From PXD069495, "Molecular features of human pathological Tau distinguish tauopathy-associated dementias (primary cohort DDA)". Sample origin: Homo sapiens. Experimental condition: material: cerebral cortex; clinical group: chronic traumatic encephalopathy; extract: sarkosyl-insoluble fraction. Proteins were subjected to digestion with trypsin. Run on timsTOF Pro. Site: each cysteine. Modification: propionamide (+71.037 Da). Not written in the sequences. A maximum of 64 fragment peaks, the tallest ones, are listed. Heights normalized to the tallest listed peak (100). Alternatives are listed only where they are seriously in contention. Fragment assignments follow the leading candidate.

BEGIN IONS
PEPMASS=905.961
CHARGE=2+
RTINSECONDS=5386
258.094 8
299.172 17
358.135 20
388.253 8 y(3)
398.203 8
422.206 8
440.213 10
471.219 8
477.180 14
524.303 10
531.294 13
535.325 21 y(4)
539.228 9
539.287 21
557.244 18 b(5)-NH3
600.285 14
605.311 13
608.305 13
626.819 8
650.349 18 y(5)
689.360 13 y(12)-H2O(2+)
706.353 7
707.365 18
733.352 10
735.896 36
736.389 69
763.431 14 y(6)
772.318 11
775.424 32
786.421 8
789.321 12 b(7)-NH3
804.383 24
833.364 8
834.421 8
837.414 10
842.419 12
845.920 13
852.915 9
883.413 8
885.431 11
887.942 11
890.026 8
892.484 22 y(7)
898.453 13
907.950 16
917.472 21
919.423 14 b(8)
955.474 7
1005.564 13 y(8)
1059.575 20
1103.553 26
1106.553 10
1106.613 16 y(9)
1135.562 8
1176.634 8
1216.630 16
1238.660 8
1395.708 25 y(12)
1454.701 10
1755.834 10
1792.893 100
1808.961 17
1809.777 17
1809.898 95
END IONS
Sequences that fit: {"QCIGTMTIEIDFLQK": "99%"}
Modifications: only the fixed ones
Elemental formula: C79H131N19O25S2
Matched intensity: 18%
Bond coverage: 8 of 14
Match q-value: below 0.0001
Source protein: Vesicle-fusing ATPase (NSF, P46459)
Protein positions: 90-104
Species: Homo sapiens
Precursor neutral mass: 1809.907 Da
Residues the ladder does not order: Q1-I3, G4-M6, L13-K15